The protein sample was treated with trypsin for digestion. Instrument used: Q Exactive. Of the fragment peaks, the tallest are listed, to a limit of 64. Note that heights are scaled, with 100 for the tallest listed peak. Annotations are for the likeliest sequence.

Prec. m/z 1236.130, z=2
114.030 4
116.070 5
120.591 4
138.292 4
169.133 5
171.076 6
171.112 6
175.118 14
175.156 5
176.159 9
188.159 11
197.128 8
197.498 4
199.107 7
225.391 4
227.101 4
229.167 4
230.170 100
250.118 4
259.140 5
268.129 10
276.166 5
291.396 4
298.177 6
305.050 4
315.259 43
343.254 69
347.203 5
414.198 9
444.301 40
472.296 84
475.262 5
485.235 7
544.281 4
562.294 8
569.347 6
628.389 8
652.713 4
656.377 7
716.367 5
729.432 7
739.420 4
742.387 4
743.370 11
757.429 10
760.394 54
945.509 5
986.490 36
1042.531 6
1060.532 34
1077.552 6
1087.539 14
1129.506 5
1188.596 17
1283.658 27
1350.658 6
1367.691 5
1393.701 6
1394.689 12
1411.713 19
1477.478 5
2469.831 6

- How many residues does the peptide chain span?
  Residues: 21.

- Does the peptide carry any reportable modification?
  Yes, report a TMT 6/10/11-plex tag on the N-terminus.

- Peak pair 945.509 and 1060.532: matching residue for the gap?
  Gap: 115.023 | Match: aspartate (D) | Residue mass: 115.027

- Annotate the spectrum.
  169.133 (int(PV-CO)) | 171.112 (int(TP-CO)) | 175.118 (y1) | 197.128 (int(PV)) | 199.107 (int(TP)) | 227.101 (int(EP)) | 230.170 (intact tag) | 259.140 (y2-NH3) | 276.166 (y2) | 298.177 (int(PVT)) | 315.259 (a1) | 343.254 (b1) | 347.203 (y3) | 414.198 (int(PTSQ)) | 444.301 (a2) | 472.296 (b2) | 475.262 (y4) | 485.235 (int(PTSQA)) | 562.294 (y5) | 569.347 (b3) | 628.389 (a4) | 656.377 (b4) | 729.432 (a5) | 739.420 (b5-H2O) | 742.387 (y7-H2O) | 743.370 (y7-NH3) | 757.429 (b5) | 760.394 (y7) | 945.509 (b7) | 986.490 (y9) | 1042.531 (b8-H2O) | 1060.532 (b8) | 1087.539 (y10) | 1188.596 (b9) | 1283.658 (y12) | 1367.691 (b11-NH3) | 1393.701 (y13-H2O) | 1394.689 (y13-NH3) | 1411.713 (y13)

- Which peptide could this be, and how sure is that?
  [TMT6plex]-LEPSTSTDQPVTPEPTSQATR [99%]

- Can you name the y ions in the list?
  y1, y2, y3, y4, y5, y7, y9, y10, y12 and y13.

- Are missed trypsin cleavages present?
  No missed cleavages.

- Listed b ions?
  b1, b2, b3, b4, b5, b7, b8 and b9.